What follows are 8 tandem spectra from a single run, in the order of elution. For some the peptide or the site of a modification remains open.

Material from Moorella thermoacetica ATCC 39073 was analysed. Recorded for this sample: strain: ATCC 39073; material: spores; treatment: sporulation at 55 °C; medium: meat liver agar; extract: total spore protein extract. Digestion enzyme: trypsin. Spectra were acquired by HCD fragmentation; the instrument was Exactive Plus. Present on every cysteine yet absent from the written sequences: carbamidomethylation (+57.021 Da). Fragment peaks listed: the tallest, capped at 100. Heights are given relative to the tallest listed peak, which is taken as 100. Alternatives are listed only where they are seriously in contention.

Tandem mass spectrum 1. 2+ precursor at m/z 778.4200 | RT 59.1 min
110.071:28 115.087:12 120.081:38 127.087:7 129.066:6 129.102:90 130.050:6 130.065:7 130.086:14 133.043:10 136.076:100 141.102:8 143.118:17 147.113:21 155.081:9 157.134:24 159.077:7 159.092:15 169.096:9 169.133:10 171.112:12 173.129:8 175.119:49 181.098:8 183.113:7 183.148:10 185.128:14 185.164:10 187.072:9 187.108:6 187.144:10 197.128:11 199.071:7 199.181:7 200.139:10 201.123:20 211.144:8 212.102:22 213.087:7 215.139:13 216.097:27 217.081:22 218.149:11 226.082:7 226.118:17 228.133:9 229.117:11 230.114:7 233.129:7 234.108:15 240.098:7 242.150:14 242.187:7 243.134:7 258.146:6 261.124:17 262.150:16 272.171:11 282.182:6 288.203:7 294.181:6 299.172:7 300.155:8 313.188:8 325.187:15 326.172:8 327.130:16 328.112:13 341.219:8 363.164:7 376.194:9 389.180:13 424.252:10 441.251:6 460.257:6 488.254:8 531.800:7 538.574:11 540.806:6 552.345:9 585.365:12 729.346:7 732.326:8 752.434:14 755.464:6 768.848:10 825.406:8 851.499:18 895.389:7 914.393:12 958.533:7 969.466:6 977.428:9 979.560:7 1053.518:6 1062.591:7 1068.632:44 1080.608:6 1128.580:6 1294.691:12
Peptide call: DAIKPNLVQTLENT
Reliability: 90%
Matched intensity: 12%
Cleavages seen: 8 of 13
Precursor neutral mass: 1554.825 Da
Assigned peaks: 159.077 is a2; 187.072 is b2; 216.097 is y2-H2O; 217.081 is y2-NH3; 234.108 is y2; 300.155 is b3; 531.800 is b10-H2O++; 540.806 is b10++; 752.434 is b7; 851.499 is b8; 979.560 is b9; 1062.591 is b10-H2O; 1080.608 is b10; 1128.580 is y10

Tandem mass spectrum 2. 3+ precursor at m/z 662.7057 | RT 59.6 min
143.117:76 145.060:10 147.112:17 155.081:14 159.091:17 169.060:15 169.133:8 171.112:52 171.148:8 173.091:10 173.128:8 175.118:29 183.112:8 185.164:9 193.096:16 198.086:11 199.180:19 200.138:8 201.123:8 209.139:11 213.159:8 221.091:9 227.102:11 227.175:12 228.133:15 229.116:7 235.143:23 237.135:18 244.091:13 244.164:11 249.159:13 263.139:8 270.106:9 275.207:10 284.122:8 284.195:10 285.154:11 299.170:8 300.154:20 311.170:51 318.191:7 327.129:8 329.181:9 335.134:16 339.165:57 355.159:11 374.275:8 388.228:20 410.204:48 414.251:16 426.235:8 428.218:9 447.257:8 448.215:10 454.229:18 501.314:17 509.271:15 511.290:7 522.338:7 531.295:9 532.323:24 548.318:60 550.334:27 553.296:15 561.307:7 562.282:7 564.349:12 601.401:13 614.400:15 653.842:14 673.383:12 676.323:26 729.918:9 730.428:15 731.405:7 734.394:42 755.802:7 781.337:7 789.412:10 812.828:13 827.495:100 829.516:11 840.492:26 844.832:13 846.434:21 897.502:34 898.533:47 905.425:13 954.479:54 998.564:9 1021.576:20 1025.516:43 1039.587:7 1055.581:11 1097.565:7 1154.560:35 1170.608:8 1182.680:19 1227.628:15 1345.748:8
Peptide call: EGGLAVLYGNLAPEGAVVKK via the M+1 peak
Reliability: 99%
Matched intensity: 29%
Cleavages seen: 10 of 19
Precursor neutral mass: 1985.095 Da (M+1 peak)
Assigned peaks: 147.112 is y1; 169.060 is b2-H2O; 228.133 is internal-GGL; 244.091 is b3; 275.207 is y2; 284.122 is internal-PEG; 284.195 is internal-LAV; 285.154 is internal-GNL; 299.170 is internal-NLA; 335.134 is internal-YGN; 339.165 is b4-H2O; 355.159 is internal-APEG; 374.275 is y3; 410.204 is b5-H2O; 414.251 is y8++; 447.257 is internal-AVLY; 448.215 is internal-LYGN; 454.229 is internal-PEGAV; 509.271 is b6-H2O; 553.296 is internal-PEGAVV; 601.401 is y6; 729.918 is y14++; 827.495 is y8; 898.533 is y9; 1182.680 is y12; 1345.748 is y13

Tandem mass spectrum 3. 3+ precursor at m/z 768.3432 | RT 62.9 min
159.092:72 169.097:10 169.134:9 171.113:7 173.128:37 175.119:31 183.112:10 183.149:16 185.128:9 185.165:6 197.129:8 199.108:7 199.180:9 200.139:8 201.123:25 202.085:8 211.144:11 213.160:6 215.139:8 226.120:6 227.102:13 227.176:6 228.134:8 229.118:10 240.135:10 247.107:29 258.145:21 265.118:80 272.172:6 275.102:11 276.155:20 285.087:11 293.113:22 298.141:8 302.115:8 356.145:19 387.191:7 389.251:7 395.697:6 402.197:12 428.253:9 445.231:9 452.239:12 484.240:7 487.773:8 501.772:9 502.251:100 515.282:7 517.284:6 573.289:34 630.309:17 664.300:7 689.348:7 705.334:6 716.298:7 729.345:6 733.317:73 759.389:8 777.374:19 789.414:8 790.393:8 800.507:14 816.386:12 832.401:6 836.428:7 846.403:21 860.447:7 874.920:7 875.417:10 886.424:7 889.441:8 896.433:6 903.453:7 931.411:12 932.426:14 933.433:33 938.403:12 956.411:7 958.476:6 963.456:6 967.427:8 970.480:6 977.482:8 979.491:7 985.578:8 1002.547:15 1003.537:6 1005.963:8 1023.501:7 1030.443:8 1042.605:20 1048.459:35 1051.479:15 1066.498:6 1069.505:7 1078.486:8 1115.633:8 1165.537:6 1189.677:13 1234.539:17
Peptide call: EYFN(+0.98)SKADIWDSLCAPEEK
Reliability: 95%
Matched intensity: 58%
Cleavages seen: 12 of 18
Precursor neutral mass: 2302.008 Da
Assigned peaks: 159.092 is Imm-W; 169.097 is internal-AP; 173.128 is internal-SL-CO; 183.112 is internal-SL-H2O; 199.108 is internal-PE-CO; 200.139 is internal-KA; 201.123 is internal-SL; 227.102 is internal-PE; 229.118 is internal-DI; 258.145 is y2-H2O; 265.118 is a2; 275.102 is b2-H2O; 276.155 is y2; 293.113 is b2; 298.141 is internal-APE; 302.115 is internal-WD; 356.145 is internal-PEE; 387.191 is y3-H2O; 402.197 is internal-N(+0.98)SKA; 428.253 is internal-KADI; 484.240 is y4-H2O; 502.251 is y4; 573.289 is y5; 716.298 is y6-NH3; 733.317 is y6; 846.403 is y7; 874.920 is y15++; 875.417 is y15++ 13C; 932.426 is y16++; 933.433 is y8; 956.411 is b8; 1005.963 is y17++; 1030.443 is y9-H2O; 1048.459 is y9; 1051.479 is b9-H2O; 1078.486 is y18-H2O++; 1234.539 is y10

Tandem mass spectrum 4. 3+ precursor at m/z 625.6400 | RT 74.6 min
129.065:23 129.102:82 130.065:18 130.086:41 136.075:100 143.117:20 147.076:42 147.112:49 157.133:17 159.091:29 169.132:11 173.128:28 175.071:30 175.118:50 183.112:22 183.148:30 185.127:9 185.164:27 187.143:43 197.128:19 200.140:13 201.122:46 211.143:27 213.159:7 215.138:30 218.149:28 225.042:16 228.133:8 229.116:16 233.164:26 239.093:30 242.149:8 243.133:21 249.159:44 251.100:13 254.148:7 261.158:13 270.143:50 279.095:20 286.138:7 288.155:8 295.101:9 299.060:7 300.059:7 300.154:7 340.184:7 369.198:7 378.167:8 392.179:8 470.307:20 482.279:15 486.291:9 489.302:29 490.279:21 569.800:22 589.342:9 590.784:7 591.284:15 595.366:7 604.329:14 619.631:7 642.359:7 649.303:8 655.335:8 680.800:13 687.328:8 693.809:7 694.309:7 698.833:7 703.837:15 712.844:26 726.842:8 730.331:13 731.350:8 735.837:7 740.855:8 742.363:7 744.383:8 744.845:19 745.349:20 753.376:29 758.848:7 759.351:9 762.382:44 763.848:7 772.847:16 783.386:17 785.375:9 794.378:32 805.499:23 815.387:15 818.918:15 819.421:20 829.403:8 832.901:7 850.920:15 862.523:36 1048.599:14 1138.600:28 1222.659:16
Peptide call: SSIVDALSTM(+15.99)VIDGTLAK, carrying a calcium ion in place of two protons (+37.947 Da) at an undetermined site
Reliability: 40%
Precursor neutral mass: 1873.898 Da
Assigned peaks: 129.102 is y1-H2O; 130.086 is y1-NH3; 147.076 is a2; 147.112 is y1; 175.071 is b2; 200.140 is y2-H2O; 201.122 is y2-NH3; 218.149 is y2; 270.143 is b3-H2O; 286.138 is internal-IDG; 288.155 is b3; 489.302 is y5; 604.329 is y6; 619.631 is precursor-H2O+++; 712.844 is y14-CH4SO++; 735.837 is y14-H2O++; 744.845 is y14++; 745.349 is y14++ 13C; 762.382 is y15-CH4SO++; 785.375 is y15-H2O++; 794.378 is y15++; 850.920 is y16++

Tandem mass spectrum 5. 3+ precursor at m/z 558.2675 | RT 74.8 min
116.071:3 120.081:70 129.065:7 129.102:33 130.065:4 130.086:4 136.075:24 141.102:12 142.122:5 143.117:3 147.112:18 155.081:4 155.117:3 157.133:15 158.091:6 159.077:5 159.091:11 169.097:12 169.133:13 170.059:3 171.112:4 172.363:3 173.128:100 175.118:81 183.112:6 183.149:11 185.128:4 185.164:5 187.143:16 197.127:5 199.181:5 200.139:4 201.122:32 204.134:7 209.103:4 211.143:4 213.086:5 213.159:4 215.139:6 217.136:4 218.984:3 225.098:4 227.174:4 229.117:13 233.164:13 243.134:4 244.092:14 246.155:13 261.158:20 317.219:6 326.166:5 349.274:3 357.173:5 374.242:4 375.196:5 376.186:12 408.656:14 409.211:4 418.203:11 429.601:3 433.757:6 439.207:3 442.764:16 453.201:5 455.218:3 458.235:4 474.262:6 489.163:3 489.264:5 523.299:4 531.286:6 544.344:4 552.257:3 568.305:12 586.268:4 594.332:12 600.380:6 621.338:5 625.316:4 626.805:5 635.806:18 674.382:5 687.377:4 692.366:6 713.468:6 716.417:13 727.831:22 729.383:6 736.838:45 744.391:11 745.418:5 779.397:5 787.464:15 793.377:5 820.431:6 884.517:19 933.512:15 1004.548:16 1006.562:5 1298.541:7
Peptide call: SLSDVFELGGVLQDR with a calcium ion in place of two protons (+37.947 Da) (unlocalised)
Reliability: 90%
Precursor neutral mass: 1671.781 Da
Assigned peaks: 120.081 is Imm-F; 158.091 is y1-NH3; 173.128 is a2; 175.118 is y1; 183.112 is b2-H2O; 201.122 is b2; 357.173 is internal-LQD; 418.203 is y3; 531.286 is y4; 552.257 is precursor-H2O+++; 586.268 is y10++; 626.805 is y11-H2O++; 635.806 is y11++; 687.377 is y6; 727.831 is y13-H2O++; 736.838 is y13++; 744.391 is y7; 793.377 is y14++

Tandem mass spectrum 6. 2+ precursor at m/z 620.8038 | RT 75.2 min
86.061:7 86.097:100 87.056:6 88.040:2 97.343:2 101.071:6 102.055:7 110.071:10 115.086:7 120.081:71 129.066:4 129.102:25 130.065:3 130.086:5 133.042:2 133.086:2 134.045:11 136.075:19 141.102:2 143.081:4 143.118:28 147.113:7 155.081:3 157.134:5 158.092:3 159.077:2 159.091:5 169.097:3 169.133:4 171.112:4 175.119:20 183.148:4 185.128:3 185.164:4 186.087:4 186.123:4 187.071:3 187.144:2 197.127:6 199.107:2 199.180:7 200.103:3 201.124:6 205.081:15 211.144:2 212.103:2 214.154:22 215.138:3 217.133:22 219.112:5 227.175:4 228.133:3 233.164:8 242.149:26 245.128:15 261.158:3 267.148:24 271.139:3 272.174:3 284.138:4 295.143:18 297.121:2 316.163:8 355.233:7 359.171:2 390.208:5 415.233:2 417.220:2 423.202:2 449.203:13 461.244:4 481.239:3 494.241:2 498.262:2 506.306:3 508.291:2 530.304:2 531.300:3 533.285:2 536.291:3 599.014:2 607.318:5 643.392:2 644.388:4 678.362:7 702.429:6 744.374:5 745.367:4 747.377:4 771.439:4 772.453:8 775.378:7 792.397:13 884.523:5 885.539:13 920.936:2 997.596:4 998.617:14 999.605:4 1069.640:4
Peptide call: FFIGAAANPFAD
Reliability: 85%
Matched intensity: 43%
Cleavages seen: 7 of 11
Precursor neutral mass: 1239.593 Da
Assigned peaks: 86.097 is Imm-L/I; 87.056 is Imm-N; 88.040 is Imm-D; 120.081 is Imm-F; 134.045 is y1; 187.071 is y2-H2O; 200.103 is internal-GAA; 205.081 is y2; 242.149 is internal-IGA; 267.148 is a2; 271.139 is internal-GAAA; 295.143 is b2; 316.163 is internal-PFA; 359.171 is internal-NPF; 449.203 is y4; 508.291 is a5; 536.291 is b5; 607.318 is b6; 678.362 is b7; 775.378 is b8-NH3; 792.397 is b8

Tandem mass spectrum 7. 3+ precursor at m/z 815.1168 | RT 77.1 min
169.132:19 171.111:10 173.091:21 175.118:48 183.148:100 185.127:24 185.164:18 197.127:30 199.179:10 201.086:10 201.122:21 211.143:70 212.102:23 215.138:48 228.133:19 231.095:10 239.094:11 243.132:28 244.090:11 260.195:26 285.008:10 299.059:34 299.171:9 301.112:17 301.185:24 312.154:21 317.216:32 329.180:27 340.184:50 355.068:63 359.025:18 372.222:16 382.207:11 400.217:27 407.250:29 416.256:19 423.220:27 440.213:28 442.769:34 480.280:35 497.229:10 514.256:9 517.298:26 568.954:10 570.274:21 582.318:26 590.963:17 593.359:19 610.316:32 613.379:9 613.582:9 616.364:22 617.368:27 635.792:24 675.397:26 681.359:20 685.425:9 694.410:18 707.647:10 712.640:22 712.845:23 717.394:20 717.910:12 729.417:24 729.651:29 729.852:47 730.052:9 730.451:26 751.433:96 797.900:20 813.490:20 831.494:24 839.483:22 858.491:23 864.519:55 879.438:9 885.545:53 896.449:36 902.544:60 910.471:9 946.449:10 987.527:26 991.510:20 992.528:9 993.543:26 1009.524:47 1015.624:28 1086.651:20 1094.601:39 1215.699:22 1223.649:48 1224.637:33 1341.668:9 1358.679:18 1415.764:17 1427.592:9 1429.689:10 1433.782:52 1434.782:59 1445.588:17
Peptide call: ATGVAPVDQGIPIETEIGTLYGIK via the M+1 peak
Reliability: 90%
Matched intensity: 39%
Cleavages seen: 15 of 23
Precursor neutral mass: 2442.329 Da (M+1 peak)
Assigned peaks: 173.091 is b2; 212.102 is b3-H2O; 228.133 is internal-GVA; 260.195 is y2; 299.171 is internal-QGI; 301.112 is internal-DQG; 301.185 is a4; 312.154 is internal-PVD; 317.216 is y3; 329.180 is b4; 340.184 is internal-PIE; 372.222 is a5; 382.207 is b5-H2O; 400.217 is b5; 440.213 is internal-PVDQ; 480.280 is y4; 497.229 is internal-PVDQG; 570.274 is internal-PIETE; 593.359 is y5; 610.316 is internal-PVDQGI; 694.410 is y6; 717.394 is y13++; 751.433 is y7; 864.519 is y8; 896.449 is b10; 991.510 is b11-H2O; 993.543 is y9; 1009.524 is b11; 1094.601 is y10; 1223.649 is y11; 1415.764 is y13-H2O; 1433.782 is y13; 1434.782 is y13 13C

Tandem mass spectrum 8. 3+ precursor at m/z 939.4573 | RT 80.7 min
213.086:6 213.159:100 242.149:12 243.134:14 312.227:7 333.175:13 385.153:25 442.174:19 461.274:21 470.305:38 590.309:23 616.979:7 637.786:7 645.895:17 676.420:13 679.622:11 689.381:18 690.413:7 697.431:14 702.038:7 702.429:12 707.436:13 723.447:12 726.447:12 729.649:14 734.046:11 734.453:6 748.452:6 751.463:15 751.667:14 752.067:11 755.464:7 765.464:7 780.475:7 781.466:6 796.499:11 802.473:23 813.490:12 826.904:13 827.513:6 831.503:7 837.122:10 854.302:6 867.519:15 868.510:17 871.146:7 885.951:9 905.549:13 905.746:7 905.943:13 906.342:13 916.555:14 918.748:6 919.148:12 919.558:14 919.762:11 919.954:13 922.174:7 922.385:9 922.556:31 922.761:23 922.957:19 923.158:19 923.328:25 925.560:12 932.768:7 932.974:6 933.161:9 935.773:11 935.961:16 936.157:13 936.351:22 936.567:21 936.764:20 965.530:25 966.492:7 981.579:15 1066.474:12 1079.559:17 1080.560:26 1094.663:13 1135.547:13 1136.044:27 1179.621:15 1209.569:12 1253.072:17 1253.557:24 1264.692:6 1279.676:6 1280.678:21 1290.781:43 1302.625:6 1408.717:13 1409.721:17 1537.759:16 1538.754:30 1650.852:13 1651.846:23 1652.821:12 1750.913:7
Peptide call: VIVSM(+15.99)GSSCEVIEETVN(+0.98)YLVEKGEK
Reliability: 98%
Matched intensity: 30%
Cleavages seen: 17 of 24
Precursor neutral mass: 2815.350 Da
Assigned peaks: 213.159 is b2; 312.227 is b3; 333.175 is y3; 461.274 is y4; 590.309 is y5; 689.381 is y6; 802.473 is y7; 965.530 is y8; 1066.474 is b10; 1080.560 is y9; 1136.044 is y20++; 1179.621 is y10; 1209.569 is y21++; 1253.072 is y22++; 1280.678 is y11; 1302.625 is y23++; 1409.721 is y12; 1538.754 is y13; 1651.846 is y14; 1750.913 is y15